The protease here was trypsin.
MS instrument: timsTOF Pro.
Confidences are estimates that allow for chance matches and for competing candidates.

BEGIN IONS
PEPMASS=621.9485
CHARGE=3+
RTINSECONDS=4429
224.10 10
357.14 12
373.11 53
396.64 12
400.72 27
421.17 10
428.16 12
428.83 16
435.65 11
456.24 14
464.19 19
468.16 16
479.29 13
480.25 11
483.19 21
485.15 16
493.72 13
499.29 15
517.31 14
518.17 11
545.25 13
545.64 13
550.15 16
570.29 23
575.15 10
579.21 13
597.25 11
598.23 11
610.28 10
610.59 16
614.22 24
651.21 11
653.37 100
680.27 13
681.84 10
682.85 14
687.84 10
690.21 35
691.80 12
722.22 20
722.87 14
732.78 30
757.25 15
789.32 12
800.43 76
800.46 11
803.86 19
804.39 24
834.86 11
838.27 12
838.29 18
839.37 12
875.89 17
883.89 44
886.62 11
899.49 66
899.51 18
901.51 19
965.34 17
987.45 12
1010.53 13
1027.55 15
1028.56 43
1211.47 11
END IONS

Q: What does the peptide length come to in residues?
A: 15 residues long.

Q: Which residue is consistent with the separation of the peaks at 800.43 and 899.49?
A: Difference 99.06, in line with valine (V) (residue mass 99.07).

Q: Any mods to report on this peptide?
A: Yes. Present: carbamidomethylation on C2.

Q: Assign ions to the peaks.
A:
653.37  y_5
800.43  y_6 +F
400.72  y_6(2+)
899.49  y_7 +V
1027.55  y_8 +Q
681.84  y_11(2+) +GMF
883.89  y_14(2+) +C[Carbamidomethyl]DE
373.11  b_3 +PC[Carbamidomethyl]D
690.21  b_6 +EGM
965.34  b_8 +FQ
1211.47  b_10 +VF
499.29  y_4-NH3
1010.53  y_8-NH3
464.19  GMFQ internal

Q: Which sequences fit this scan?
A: PC[Carbamidomethyl]DEGMFQVFHDLLR
Match probability: 99%

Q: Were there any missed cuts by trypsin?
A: The peptide contains none.

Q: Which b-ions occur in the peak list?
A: b3, b6, b8 and b10.

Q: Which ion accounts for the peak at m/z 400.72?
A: It is y_6(2+) at m/z 400.72: the last 6 residues (FHDLLR), charge 2+.